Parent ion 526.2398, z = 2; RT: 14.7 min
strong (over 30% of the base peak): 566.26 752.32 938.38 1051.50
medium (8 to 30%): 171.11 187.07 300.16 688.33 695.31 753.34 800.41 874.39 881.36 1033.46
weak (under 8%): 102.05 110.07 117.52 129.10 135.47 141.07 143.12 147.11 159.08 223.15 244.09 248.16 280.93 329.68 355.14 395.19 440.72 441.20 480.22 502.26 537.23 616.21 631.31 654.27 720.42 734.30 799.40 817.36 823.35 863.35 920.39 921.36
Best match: LGEGEGNM[Oxidation]TK (confident, 99%)
Formula: C41H70N12O18S
Precursor error: -0.1 ppm
Source protein: Sorting nexin 6, isoform B (Snx6, M9NDI3)
Protein positions: 152-161
Species: Drosophila melanogaster
Observed mass: 1050.465 Da
Order not shown by the fragments: G6-N7
Peak assignments: 102.05 is imm(E), 129.10 is y1-H2O, 143.12 is a2, 147.11 is y1, 159.08 is GE-CO internal, 171.11 is b2, 187.07 is GE internal, 244.09 is GEG internal, 248.16 is y2, 300.16 is b3, 395.19 is y3, 502.26 is y5-CH4SO, 566.26 is y5, 631.31 is y6-CH4SO, 688.33 is y7-CH4SO, 695.31 is y6, 734.30 is y7-H2O, 752.32 is y7, 817.36 is y8-CH4SO, 863.35 is y8-H2O, 874.39 is y9-CH4SO, 881.36 is y8, 921.36 is y9-NH3, 938.38 is y9

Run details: The sample analysed here came from Drosophila melanogaster. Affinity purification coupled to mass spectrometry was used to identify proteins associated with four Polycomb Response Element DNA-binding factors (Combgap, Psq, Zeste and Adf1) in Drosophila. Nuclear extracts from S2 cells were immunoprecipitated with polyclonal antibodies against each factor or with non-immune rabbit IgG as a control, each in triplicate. Conditions of this sample: strain: S2 cells; material: nuclear extract; extract: immunoprecipitation eluate. Peptides were generated by digestion with trypsin. The data come from Orbitrap Fusion Lumos.